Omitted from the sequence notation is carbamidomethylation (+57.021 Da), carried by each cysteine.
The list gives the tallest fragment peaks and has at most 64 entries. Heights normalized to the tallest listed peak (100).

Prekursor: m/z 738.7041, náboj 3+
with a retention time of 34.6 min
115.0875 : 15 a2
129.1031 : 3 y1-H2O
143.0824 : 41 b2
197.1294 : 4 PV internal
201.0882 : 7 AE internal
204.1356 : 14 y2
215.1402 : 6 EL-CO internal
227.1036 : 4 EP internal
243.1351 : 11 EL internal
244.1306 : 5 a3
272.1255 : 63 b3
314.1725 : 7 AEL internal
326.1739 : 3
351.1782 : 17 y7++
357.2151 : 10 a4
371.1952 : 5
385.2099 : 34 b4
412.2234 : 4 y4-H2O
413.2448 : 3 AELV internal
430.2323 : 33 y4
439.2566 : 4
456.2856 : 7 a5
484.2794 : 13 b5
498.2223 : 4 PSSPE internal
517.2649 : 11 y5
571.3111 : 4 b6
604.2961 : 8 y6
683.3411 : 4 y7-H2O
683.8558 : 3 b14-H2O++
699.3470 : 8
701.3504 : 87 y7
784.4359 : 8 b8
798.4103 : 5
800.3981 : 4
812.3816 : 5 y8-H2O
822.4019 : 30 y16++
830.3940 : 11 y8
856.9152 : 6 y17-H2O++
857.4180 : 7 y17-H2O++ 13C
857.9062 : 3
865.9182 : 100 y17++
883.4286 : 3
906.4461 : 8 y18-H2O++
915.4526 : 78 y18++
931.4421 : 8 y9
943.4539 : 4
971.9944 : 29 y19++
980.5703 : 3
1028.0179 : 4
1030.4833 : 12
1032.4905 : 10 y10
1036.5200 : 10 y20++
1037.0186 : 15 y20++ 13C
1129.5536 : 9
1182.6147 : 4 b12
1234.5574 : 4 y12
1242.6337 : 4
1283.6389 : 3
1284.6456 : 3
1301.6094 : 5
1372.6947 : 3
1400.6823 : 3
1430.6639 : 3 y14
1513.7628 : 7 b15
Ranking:
- AAELVSGRPVSDTTEPSSPEGK | confident, 99%
PTMs: none | Chemical formula: C92H152N26O37 | Calculated mass: 2213.0812 Da | Precursor mass error: +4.2 ppm | Share of listed intensity explained: 90% | Cleavages seen: 15 of 21 | Observed mass: 2213.090 Da

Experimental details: Taxon: Homo sapiens. Spectra were acquired by HCD fragmentation.